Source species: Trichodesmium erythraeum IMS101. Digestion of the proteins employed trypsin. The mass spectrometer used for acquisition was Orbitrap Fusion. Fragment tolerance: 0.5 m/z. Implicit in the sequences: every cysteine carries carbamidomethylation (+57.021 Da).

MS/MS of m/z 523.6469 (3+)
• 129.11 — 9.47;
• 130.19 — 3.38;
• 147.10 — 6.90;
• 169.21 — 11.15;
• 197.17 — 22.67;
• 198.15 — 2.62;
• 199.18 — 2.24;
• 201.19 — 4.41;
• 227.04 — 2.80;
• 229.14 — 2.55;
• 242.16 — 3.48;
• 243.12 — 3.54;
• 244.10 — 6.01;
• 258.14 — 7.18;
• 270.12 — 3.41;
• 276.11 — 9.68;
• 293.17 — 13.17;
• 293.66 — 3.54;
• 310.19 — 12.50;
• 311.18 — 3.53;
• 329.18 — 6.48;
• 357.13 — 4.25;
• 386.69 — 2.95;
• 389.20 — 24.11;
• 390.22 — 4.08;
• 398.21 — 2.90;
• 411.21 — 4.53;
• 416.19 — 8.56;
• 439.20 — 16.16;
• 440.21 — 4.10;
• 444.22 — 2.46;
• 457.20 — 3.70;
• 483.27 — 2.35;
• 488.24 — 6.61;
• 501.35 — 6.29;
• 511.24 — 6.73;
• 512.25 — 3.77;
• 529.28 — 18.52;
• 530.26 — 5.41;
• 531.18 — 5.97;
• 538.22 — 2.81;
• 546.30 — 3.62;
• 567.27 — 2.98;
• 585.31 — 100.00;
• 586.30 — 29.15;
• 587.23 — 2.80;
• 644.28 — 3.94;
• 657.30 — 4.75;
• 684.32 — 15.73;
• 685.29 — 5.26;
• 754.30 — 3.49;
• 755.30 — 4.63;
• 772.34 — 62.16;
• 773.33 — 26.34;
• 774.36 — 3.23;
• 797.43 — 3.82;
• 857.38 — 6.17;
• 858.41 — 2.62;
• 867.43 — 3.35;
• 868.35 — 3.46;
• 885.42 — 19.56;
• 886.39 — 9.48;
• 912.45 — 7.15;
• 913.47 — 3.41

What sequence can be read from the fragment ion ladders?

The neutral mass calculated from the precursor m/z 523.6469 and charge 3+ is 1567.919 Da.

y ions in order from the C-terminus, measured from water plus a proton (19.018):
y1 147.10: +128.08 = K/Q
y2 276.11: +129.01 = E
y3 389.20: +113.09 = L/I
y4 488.24: +99.04 = V
y5 585.31: +97.07 = P
y6 684.32: +99.01 = V
y7 797.43: +113.11 = L/I
y8 912.45: +115.02 = D
From the last y ion to the whole peptide (MH+): 656.48 = a gap (residues unknown)

b-ion series, N-terminus onward, starting at 1.007 (a proton):
b2 242.16: +241.15 = a gap that fits K/Q + L/I (order open)
b3 329.18: +87.02 = S
b4 416.19: +87.01 = S
b5 529.28: +113.09 = L/I
b6 657.30: +128.02 = K/Q
b7 772.34: +115.04 = D
b8 885.42: +113.08 = L/I

These singly charged ions give only part of the sequence: [241.15]SSL(K/Q)DLVPVLE(K/Q). Each L may be isoleucine.

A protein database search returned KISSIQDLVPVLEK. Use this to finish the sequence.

241.15: KI, 241.179 by calculation
Calculated mass 1567.919 Da; observed 1567.919 Da.

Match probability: 99%
Fragment assignments:
129.11: y1-18
147.10: y1
242.16: b2
276.11: y2
293.17: y5^2
329.18: b3
386.69: b7^2
389.20: y3
398.21: b4-18
416.19: b4
488.24: y4
511.24: b5-18
529.28: b5
530.26: b5 13C
567.27: y5-18
585.31: y5
586.30: y5 13C
657.30: b6
684.32: y6
685.29: y6 13C
772.34: b7
773.33: b7 13C
797.43: y7
867.43: b8-18
885.42: b8
886.39: b8 13C
912.45: y8
913.47: y8 13C